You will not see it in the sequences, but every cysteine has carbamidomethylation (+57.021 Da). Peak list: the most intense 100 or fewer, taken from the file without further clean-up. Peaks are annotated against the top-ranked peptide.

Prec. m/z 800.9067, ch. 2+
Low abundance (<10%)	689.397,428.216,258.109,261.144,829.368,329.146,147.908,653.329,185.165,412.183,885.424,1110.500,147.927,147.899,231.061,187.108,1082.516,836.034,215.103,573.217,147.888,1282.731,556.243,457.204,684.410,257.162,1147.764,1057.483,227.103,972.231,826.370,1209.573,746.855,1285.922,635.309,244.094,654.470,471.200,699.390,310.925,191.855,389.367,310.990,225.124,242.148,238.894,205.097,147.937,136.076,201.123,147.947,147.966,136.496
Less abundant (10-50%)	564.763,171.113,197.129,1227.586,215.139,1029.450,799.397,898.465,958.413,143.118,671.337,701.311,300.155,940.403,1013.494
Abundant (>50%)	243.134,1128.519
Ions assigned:
243.134: y2-H2O
1128.519: b10
564.763: b10 2+
171.113: b2
1227.586: b11
898.465: b8
143.118: a2
671.337: b6
300.155: b3
1013.494: b9
428.216: b4
258.109: int EQ
261.144: y2
329.146: int AEQ
653.329: b6-H2O
1110.500: b10-H2O
231.061: int DD
187.108: int VD-CO
215.103: int VD
257.162: int QK
1209.573: b11-H2O
244.094: int DQ
Top candidate: VAEQKDQVDDVIEL
Confidence: 99%
Calculated mass: 1599.7992 Da
Precursor mass error: -0.2 ppm
Intensity explained: 54%
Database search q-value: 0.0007
Taxon: Caenorhabditis elegans
Observed mass: 1599.799 Da
Termini: one end was not made by the enzyme
Residues the ladder does not order: V1-A2, K5-D6, Q7-V8, E13-L14

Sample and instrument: Sample: Caenorhabditis elegans. The protein sample was treated with chymotrypsin for digestion.